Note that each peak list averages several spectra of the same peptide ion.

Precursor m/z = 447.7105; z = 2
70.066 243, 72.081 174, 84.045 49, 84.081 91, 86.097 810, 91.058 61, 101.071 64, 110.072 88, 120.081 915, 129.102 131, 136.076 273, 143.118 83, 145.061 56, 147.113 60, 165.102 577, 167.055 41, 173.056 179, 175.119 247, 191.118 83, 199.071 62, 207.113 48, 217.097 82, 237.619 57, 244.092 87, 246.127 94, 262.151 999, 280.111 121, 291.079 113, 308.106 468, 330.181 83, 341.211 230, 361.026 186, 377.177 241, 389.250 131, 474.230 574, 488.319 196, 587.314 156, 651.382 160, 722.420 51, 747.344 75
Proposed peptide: FC[Carbamidomethyl]LPN[Deamidated]SR (confident)
Modifications: carbamidomethylation on C2 and deamidation on N5; Calculated mass: 893.4065 Da; Share of listed intensity explained: 58%; Organism: Escherichia coli; Residues whose order the peaks leave open: none
Labelled peaks:
70.066 → immonium P
86.097 → immonium L/I
120.081 → immonium F
175.119 → y1
237.619 → y4 2+
262.151 → y2
280.111 → a2
308.106 → b2
377.177 → y3
474.230 → y4
587.314 → y5
747.344 → y6

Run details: Origin (species): Escherichia coli. Fragmentation was done with HCD.